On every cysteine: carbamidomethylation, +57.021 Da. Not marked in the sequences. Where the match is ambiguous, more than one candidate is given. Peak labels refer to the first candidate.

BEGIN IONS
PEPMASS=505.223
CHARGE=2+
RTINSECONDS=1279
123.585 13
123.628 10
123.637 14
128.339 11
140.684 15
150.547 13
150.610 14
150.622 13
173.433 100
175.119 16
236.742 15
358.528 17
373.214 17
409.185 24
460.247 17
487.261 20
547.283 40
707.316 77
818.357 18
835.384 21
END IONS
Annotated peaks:
175.119: y1
373.214: y3
409.185: y7-H2O(2+)
460.247: y4
547.283: y5
707.316: y6
818.357: y7-NH3
835.384: y7
Proposed sequence: SSQCSSTPR
Probability: 0.99
PTMs: only the fixed ones | Chemical formula: C37H64N14O17S | Intensity explained: 47% | Bond coverage: 6 of 8 | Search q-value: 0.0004 | Protein match: Acrosomal protein KIAA1210 (Kiaa1210, E9Q0C6) | Taxon: Mus musculus | Observed mass: 1008.431 Da | Order taken from the database: T7-P8

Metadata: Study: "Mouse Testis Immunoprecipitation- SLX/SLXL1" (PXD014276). This one is from Mus musculus. Conditions of this sample: material: testis lysate; treatment: SLX/SLXL1 antibody immunoprecipitation. Proteolysis: trypsin. Fragmented using HCD.